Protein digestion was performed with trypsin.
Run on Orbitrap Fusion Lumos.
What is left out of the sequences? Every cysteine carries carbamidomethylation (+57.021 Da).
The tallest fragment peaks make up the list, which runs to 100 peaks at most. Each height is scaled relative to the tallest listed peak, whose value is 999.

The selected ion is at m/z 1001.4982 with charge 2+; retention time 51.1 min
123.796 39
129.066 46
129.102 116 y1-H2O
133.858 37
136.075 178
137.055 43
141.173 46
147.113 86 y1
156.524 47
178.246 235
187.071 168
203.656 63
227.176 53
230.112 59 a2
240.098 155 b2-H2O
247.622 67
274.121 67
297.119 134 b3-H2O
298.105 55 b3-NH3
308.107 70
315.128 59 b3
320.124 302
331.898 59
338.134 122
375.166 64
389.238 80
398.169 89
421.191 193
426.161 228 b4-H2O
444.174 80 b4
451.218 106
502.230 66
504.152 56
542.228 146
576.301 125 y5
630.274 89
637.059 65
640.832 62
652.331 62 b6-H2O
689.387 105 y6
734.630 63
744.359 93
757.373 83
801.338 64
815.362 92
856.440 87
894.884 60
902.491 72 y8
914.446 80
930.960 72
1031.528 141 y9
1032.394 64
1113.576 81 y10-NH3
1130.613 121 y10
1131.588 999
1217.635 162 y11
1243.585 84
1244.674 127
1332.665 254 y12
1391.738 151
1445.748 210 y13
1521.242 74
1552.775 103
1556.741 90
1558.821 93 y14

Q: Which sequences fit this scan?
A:
1) EQGEIIDSVENVLNDSIK, 99%
Probably co-isolated: SSYLCFLPTTSNELLEK, charge 2, m/z 1001.49; its peaks: 338.134 (b3), 389.238 (y3), 451.218 (b4), 1131.588 (y10), 1244.674 (y11), 1391.738 (y12)